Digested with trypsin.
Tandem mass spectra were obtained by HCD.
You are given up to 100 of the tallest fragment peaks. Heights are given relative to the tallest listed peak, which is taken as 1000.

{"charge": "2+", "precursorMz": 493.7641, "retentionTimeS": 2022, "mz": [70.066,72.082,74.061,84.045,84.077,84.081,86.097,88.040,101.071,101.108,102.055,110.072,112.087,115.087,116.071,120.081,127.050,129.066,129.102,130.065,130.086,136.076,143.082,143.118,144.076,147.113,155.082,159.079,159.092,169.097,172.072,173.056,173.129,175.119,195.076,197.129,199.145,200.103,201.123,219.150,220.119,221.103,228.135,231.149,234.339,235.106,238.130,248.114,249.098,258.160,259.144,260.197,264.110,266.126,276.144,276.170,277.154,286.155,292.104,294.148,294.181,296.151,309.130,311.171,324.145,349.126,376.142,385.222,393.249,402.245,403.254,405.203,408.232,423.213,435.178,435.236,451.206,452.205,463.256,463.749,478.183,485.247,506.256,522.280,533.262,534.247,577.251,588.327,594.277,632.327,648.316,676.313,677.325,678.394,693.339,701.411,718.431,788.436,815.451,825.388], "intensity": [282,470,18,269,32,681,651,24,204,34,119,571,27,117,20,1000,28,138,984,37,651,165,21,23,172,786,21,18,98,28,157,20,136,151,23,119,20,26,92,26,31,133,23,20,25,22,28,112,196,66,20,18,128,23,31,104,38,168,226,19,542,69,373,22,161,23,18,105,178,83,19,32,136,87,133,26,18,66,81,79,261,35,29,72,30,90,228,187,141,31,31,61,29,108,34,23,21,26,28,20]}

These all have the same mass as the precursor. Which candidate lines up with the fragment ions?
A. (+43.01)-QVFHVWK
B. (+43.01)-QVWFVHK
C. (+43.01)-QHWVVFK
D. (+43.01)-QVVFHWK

Candidate C: (+43.01)-QHWVVFK. Count the b and y ions that match: 4 for A, 4 for B, 10 for C and 4 for D.

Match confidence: 95%
Fragment matches:
y1+ +K 147.11
y2+ +F 294.18
y3+ +V 393.25
y5+ +WV 678.39
y6+ +H 815.45
y6++ 408.23
b1+ +(+43.01)-Q 172.07
b2+ +H 309.13
b4+ +WV 594.28
b5+ +V 693.34
y1-H2O+ 129.10
y1-NH3+ 130.09
y2-H2O+ 276.17
y2-NH3+ 277.15
b2-NH3+ 292.10
b3-NH3+ 478.18
b4-NH3+ 577.25
b5-NH3+ 676.31
a1+ 144.08
parent-NH3++ 485.25
VV internal 199.15
WV-CO internal 258.16
WV internal 286.16
HW-CO internal 296.15
HW internal 324.15
WVV internal 385.22
HWV internal 423.21
HWVV internal 522.28
imm(V) 72.08
imm(Q-NH3) 84.05
imm(K-NH3) 84.08
imm(Q) 101.07
imm(K) 101.11
imm(H) 110.07
imm(F) 120.08
imm(W) 159.09